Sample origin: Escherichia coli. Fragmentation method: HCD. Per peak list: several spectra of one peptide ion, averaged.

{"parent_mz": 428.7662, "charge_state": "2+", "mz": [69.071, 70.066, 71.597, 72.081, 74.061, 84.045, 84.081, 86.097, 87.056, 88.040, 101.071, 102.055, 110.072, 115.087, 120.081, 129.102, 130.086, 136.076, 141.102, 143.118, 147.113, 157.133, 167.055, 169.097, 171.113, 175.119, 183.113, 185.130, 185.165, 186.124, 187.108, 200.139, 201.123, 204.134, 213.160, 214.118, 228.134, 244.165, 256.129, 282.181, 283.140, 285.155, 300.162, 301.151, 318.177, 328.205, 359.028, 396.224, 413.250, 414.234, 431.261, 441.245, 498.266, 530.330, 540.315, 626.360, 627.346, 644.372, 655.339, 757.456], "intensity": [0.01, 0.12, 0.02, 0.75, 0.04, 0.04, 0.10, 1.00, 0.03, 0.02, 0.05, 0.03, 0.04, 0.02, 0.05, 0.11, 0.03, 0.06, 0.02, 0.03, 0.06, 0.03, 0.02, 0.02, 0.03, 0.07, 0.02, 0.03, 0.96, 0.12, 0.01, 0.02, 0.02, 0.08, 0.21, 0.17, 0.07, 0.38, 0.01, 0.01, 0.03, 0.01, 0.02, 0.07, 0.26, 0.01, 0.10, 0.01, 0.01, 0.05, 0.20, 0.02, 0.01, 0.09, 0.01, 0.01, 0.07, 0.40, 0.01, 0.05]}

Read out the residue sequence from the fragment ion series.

The 2+ precursor at m/z 428.7662 corresponds to a neutral mass of 855.518 Da.

y-ion series, C-terminus onward, starting at 19.018 (water plus a proton):
y1 147.113: +128.095 = K
y2 204.134: +57.021 = G
y3 318.177: +114.043 = N
y4 431.261: +113.084 = L/I
y5 530.330: +99.069 = V
y6 644.372: +114.042 = N
y7 757.456: +113.084 = L/I
From the last y ion to the whole peptide (MH+): 99.07 = V

This spectrum was matched to VINVINGK, which has a computed mass of 855.518 Da. These steps cannot tell L from I.

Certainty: near certain, 99%
Labelled peaks: y1 (147.113), y2 (204.134), y3 (318.177), y4 (431.261), y5 (530.330), y6 (644.372), y7 (757.456), b2 (213.160), y1-H2O (129.102), y1-NH3 (130.086), y2-H2O (186.124), y2-NH3 (187.108), y3-H2O (300.162), y3-NH3 (301.151), y4-H2O (413.250), y4-NH3 (414.234), y6-NH3 (627.346), a2 (185.165), internal-IN-CO (200.139), internal-NV (214.118), internal-IN (228.134), internal-ING (285.155), internal-NVIN (441.245), V immonium (72.081), K-NH3 immonium (84.081), L/I immonium (86.097), N immonium (87.056)